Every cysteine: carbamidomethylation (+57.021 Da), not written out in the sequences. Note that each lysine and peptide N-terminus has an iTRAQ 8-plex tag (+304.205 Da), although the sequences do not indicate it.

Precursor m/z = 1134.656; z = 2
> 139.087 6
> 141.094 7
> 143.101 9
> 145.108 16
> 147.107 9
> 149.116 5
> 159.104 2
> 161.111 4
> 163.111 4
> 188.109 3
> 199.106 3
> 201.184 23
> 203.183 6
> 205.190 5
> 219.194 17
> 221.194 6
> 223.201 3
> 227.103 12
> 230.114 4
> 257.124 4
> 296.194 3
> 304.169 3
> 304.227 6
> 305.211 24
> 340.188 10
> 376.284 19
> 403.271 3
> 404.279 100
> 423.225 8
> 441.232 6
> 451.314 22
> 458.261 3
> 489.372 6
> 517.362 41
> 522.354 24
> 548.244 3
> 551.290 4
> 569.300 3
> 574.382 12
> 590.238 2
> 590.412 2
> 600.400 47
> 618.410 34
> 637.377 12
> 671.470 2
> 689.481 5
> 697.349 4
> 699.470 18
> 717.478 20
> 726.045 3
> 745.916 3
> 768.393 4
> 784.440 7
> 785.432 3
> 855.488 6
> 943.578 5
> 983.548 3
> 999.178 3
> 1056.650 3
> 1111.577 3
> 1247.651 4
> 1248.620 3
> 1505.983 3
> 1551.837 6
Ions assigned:
  451.314 y1
  522.354 y2
  637.377 y3
  784.440 y4
  855.488 y5
  983.548 y6
  1551.837 y11
  404.279 b1
  517.362 b2
  618.410 b3
  717.478 b4
  943.578 b6
  1056.650 b7
  600.400 b3-H2O
  699.470 b4-H2O
  376.284 a1
  489.372 a2
  590.412 a3
  689.481 a4
  199.106 int. PE-CO
  227.103 int. PE
  230.114 int. TQ
  257.124 int. QQ
  340.188 int. PEL
  441.232 int. PELT
  697.349 int. PELTQQ
  305.211 cleaved tag
Match: VLTVPELTQQAFDAK
Probability: 0.99
Molecular formula: C89[13C]14H170N24[15N]2O30
Share of listed intensity explained: 68%
Observed mass: 2267.297 Da

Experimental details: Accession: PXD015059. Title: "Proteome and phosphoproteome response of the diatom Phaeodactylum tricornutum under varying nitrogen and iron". Organism: Phaeodactylum tricornutum. Sample details: material: cells. enzyme=trypsin. For these measurements the instrument was LTQ Orbitrap Velos.